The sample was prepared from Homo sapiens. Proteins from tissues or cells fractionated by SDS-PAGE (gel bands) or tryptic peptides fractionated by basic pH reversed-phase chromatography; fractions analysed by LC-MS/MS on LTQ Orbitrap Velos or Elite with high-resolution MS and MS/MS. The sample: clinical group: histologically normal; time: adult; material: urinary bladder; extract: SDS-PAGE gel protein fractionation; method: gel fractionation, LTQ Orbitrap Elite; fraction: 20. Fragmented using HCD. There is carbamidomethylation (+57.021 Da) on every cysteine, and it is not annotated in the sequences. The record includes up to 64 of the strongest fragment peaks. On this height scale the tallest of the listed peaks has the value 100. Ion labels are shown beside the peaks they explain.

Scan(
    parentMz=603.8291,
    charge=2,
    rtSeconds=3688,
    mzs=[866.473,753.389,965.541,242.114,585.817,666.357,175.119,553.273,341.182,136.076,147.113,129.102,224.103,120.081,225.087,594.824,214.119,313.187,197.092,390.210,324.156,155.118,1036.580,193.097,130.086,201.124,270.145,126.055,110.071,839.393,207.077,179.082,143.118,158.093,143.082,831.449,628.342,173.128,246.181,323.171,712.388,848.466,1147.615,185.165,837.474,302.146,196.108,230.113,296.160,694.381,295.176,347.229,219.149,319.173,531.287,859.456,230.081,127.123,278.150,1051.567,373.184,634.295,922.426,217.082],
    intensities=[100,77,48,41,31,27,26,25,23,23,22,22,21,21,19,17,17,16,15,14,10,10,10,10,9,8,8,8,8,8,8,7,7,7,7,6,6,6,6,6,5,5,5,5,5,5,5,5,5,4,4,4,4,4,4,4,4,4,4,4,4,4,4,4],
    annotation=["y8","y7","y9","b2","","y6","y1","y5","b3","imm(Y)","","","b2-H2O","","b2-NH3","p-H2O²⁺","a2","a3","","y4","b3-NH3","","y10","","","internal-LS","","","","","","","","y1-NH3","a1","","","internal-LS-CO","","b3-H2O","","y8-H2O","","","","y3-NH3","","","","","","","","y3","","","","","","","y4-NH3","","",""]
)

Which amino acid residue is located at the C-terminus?
Arginine, R.

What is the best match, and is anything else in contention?
[+42.0106]-QAVLSLYASGR
Confidence: almost certain

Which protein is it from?
Actin, cytoplasmic 2 (ACTG1, P63261), residues 137 to 147; number of other genes with the same peptide: 6.

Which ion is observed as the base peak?
The annotation at m/z 866.473 is y8, which stands for the last 8 residues (LSLYASGR), charge 1+.